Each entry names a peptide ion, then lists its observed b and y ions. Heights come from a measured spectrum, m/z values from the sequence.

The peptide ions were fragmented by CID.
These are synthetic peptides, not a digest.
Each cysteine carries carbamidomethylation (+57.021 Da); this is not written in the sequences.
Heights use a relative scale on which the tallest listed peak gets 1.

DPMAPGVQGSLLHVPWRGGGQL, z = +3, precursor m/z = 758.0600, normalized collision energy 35
-----
m/z 213.087, Int. 0.001 <b2>
m/z 260.160, Int. 0.002 <y2>
m/z 294.167, Int. 0.001 <y6 2+>
m/z 317.182, Int. 0.001 <y3>
m/z 344.127, Int. 0.049 <b3>
m/z 374.203, Int. 0.001 <y4>
m/z 387.206, Int. 0.009 <y7 2+>
m/z 415.165, Int. 0.123 <b4>
m/z 431.225, Int. 0.001 <y5>
m/z 435.733, Int. 0.004 <y8 2+>
m/z 485.267, Int. 0.002 <y9 2+>
m/z 512.217, Int. 0.004 <b5>
m/z 569.239, Int. 0.002 <b6>
m/z 587.326, Int. 0.002 <y6>
m/z 610.338, Int. 0.002 <y11 2+>
m/z 652.327, Int. 0.011 <b13 2+>
m/z 668.307, Int. 0.008 <b7>
m/z 701.861, Int. 0.037 <b14 2+>
m/z 710.396, Int. 0.004 <y13 2+>
m/z 738.907, Int. 0.016 <y14 2+>
m/z 773.405, Int. 0.001 <y7>
m/z 796.366, Int. 0.004 <b8>
m/z 802.936, Int. 0.019 <y15 2+>
m/z 843.427, Int. 0.002 <b16 2+>
m/z 852.471, Int. 0.008 <y16 2+>
m/z 853.387, Int. 0.002 <b9>
m/z 870.458, Int. 0.048 <y8>
m/z 880.981, Int. 0.021 <y17 2+>
m/z 921.478, Int. 0.008 <b17 2+>
m/z 929.508, Int. 1.000 <y18 2+>
m/z 940.419, Int. 0.001 <b10>
m/z 965.026, Int. 0.147 <y19 2+>
m/z 969.526, Int. 0.008 <y9>
m/z 978.499, Int. 0.001 <b19 2+>
m/z 1030.547, Int. 0.045 <y20 2+>
m/z 1053.503, Int. 0.001 <b11>
m/z 1071.039, Int. 0.002 <b21 2+>
m/z 1106.585, Int. 0.004 <y10>
m/z 1166.587, Int. 0.002 <b12>
m/z 1219.669, Int. 0.001 <y11>
m/z 1332.754, Int. 0.001 <y12>
m/z 1402.715, Int. 0.001 <b14>
m/z 1476.807, Int. 0.001 <y14>
m/z 1604.866, Int. 0.001 <y15>
-----

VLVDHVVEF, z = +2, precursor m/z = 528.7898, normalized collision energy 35
-----
m/z 166.086, Int. 0.258 <y1>
m/z 213.160, Int. 0.143 <b2>
m/z 282.661, Int. 0.001 <b5 2+>
m/z 295.129, Int. 0.219 <y2>
m/z 312.228, Int. 0.019 <b3>
m/z 332.195, Int. 0.005 <b6 2+>
m/z 373.179, Int. 0.003 <y6 2+>
m/z 381.729, Int. 0.028 <b7 2+>
m/z 394.197, Int. 0.030 <y3>
m/z 422.714, Int. 0.026 <y7 2+>
m/z 427.255, Int. 0.008 <b4>
m/z 446.250, Int. 0.305 <b8 2+>
m/z 479.256, Int. 0.010 <y8 2+>
m/z 493.266, Int. 0.012 <y4>
m/z 564.314, Int. 0.020 <b5>
m/z 630.325, Int. 0.013 <y5>
m/z 663.382, Int. 0.107 <b6>
m/z 745.352, Int. 0.071 <y6>
m/z 762.451, Int. 1.000 <b7>
m/z 844.420, Int. 0.407 <y7>
m/z 891.493, Int. 0.895 <b8>
m/z 957.504, Int. 0.024 <y8>
-----

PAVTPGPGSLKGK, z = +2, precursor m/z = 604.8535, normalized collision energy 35
-----
m/z 169.097, Int. 0.008 <b2>
m/z 204.134, Int. 0.044 <y2>
m/z 268.166, Int. 0.147 <b3>
m/z 295.187, Int. 0.011 <y6 2+>
m/z 332.229, Int. 0.032 <y3>
m/z 369.213, Int. 0.235 <b4>
m/z 372.224, Int. 0.007 <y8 2+>
m/z 420.751, Int. 0.113 <y9 2+>
m/z 445.313, Int. 0.045 <y4>
m/z 466.266, Int. 0.053 <b5>
m/z 471.274, Int. 0.035 <y10 2+>
m/z 503.290, Int. 0.037 <b11 2+>
m/z 520.809, Int. 0.099 <y11 2+>
m/z 523.287, Int. 0.051 <b6>
m/z 531.801, Int. 0.107 <b12 2+>
m/z 532.345, Int. 0.052 <y5>
m/z 556.327, Int. 0.097 <y12 2+>
m/z 589.367, Int. 0.080 <y6>
m/z 620.340, Int. 0.011 <b7>
m/z 677.362, Int. 0.012 <b8>
m/z 686.420, Int. 0.079 <y7>
m/z 743.441, Int. 0.094 <y8>
m/z 764.394, Int. 0.028 <b9>
m/z 840.494, Int. 1.000 <y9>
m/z 877.478, Int. 0.049 <b10>
m/z 941.541, Int. 0.302 <y10>
m/z 1005.573, Int. 0.066 <b11>
m/z 1040.610, Int. 0.080 <y11>
m/z 1062.594, Int. 0.041 <b12>
m/z 1111.647, Int. 0.014 <y12>
-----

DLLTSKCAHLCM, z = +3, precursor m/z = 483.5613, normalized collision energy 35
-----
m/z 150.058, Int. 0.028 <y1>
m/z 229.118, Int. 0.194 <b2>
m/z 310.089, Int. 0.011 <y2>
m/z 316.138, Int. 0.003 <y5 2+>
m/z 329.692, Int. 0.004 <b6 2+>
m/z 342.202, Int. 0.064 <b3>
m/z 396.154, Int. 0.009 <y6 2+>
m/z 409.707, Int. 0.009 <b7 2+>
m/z 423.173, Int. 0.008 <y3>
m/z 443.250, Int. 0.021 <b4>
m/z 445.226, Int. 0.023 <b8 2+>
m/z 460.201, Int. 0.016 <y7 2+>
m/z 503.717, Int. 0.037 <y8 2+>
m/z 513.755, Int. 0.013 <b9 2+>
m/z 530.282, Int. 0.006 <b5>
m/z 554.241, Int. 0.394 <y9 2+>
m/z 560.232, Int. 0.014 <y4>
m/z 570.298, Int. 0.012 <b10 2+>
m/z 610.783, Int. 1.000 <y10 2+>
m/z 631.269, Int. 0.011 <y5>
m/z 650.313, Int. 0.363 <b11 2+>
m/z 658.377, Int. 0.012 <b6>
m/z 667.325, Int. 0.011 <y11 2+>
m/z 791.300, Int. 0.008 <y6>
m/z 818.408, Int. 0.014 <b7>
m/z 889.445, Int. 0.001 <b8>
m/z 919.395, Int. 0.001 <y7>
m/z 1006.427, Int. 0.001 <y8>
m/z 1026.504, Int. 0.001 <b9>
-----

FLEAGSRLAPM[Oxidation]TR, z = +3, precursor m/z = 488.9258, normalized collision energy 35
-----
m/z 175.119, Int. 0.002 <y1>
m/z 212.105, Int. 0.001 <y3 2+>
m/z 260.631, Int. 0.025 <y4 2+>
m/z 261.160, Int. 0.200 <b2>
m/z 276.167, Int. 0.003 <y2>
m/z 296.150, Int. 0.006 <y5 2+>
m/z 352.692, Int. 0.002 <y6 2+>
m/z 381.201, Int. 0.023 <b7 2+>
m/z 390.202, Int. 0.046 <b3>
m/z 423.202, Int. 0.003 <y3>
m/z 430.742, Int. 0.006 <y7 2+>
m/z 437.743, Int. 0.032 <b8 2+>
m/z 461.239, Int. 0.049 <b4>
m/z 473.261, Int. 0.289 <b9 2+>
m/z 502.769, Int. 0.138 <y9 2+>
m/z 518.261, Int. 0.004 <b5>
m/z 520.255, Int. 0.189 <y4>
m/z 538.287, Int. 0.228 <y10 2+>
m/z 591.292, Int. 0.019 <y5>
m/z 595.305, Int. 0.006 <b11 2+>
m/z 602.809, Int. 1.000 <y11 2+>
m/z 605.293, Int. 0.003 <b6>
m/z 645.829, Int. 0.001 <b12 2+>
m/z 659.351, Int. 0.108 <y12 2+>
m/z 704.376, Int. 0.010 <y6>
m/z 761.394, Int. 0.008 <b7>
m/z 860.477, Int. 0.001 <y7>
m/z 874.478, Int. 0.007 <b8>
m/z 945.515, Int. 0.011 <b9>
m/z 947.509, Int. 0.002 <y8>
m/z 1204.610, Int. 0.001 <y11>
-----

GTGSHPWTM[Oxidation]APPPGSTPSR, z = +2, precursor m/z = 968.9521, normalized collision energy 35
-----
m/z 359.204, Int. 0.046 <y3>
m/z 440.189, Int. 0.260 <b5>
m/z 460.251, Int. 0.066 <y4>
m/z 483.754, Int. 0.012 <y10 2+>
m/z 537.242, Int. 0.005 <b6>
m/z 557.271, Int. 0.008 <y11 2+>
m/z 570.251, Int. 0.036 <b11 2+>
m/z 604.305, Int. 0.032 <y6>
m/z 618.777, Int. 0.005 <b12 2+>
m/z 667.303, Int. 0.013 <b13 2+>
m/z 695.814, Int. 0.057 <b14 2+>
m/z 701.358, Int. 0.082 <y7>
m/z 723.321, Int. 0.056 <b7>
m/z 739.330, Int. 0.029 <b15 2+>
m/z 749.361, Int. 0.257 <y14 2+>
m/z 789.854, Int. 0.143 <b16 2+>
m/z 798.410, Int. 0.192 <y8>
m/z 817.891, Int. 0.127 <y15 2+>
m/z 824.369, Int. 0.071 <b8>
m/z 861.407, Int. 0.095 <y16 2+>
m/z 881.896, Int. 0.057 <b18 2+>
m/z 889.918, Int. 0.093 <y17 2+>
m/z 895.463, Int. 1.000 <y9>
m/z 940.441, Int. 0.060 <y18 2+>
m/z 1042.441, Int. 0.389 <b10>
m/z 1113.536, Int. 0.123 <y11>
m/z 1139.494, Int. 0.083 <b11>
m/z 1214.583, Int. 0.159 <y12>
m/z 1236.547, Int. 0.023 <b12>
m/z 1333.599, Int. 0.006 <b13>
m/z 1390.621, Int. 0.023 <b14>
m/z 1400.663, Int. 0.046 <y13>
m/z 1477.653, Int. 0.018 <b15>
m/z 1497.715, Int. 0.647 <y14>
m/z 1578.701, Int. 0.043 <b16>
m/z 1634.774, Int. 0.008 <y15>
m/z 1762.785, Int. 0.028 <b18>
-----